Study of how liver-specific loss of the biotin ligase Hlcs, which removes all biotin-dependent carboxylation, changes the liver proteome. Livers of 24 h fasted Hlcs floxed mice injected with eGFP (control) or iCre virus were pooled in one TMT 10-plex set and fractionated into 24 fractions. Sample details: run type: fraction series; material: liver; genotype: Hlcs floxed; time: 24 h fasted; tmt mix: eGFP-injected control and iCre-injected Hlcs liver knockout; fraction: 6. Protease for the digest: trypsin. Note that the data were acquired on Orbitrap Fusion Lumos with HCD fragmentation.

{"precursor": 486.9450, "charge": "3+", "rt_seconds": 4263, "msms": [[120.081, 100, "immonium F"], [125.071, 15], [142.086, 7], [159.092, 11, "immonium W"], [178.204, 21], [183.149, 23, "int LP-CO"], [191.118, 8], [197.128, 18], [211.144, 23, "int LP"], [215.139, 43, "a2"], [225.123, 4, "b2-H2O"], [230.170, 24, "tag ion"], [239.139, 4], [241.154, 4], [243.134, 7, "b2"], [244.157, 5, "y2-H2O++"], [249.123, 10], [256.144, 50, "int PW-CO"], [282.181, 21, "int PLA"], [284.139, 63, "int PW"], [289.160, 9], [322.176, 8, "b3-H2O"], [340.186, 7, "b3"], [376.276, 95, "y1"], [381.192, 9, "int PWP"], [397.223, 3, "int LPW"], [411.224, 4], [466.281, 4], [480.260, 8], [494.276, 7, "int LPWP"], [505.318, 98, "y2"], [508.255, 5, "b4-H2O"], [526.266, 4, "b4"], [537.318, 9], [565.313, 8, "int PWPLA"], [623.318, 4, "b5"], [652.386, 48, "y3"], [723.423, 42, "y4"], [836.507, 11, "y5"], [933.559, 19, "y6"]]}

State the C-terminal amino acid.
That is lysine (K).

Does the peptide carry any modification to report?
Yes, record a TMT 6/10/11-plex tag on K10.

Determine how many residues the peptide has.
It has 10 residues.

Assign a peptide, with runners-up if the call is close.
- ELPWPLAFEK[TMT6plex] (prob. 0.99)

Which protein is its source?
Dipeptidyl peptidase 3 (Dpp3, Q99KK7), residues 356 to 365; it is shared, with other genes numbering 1.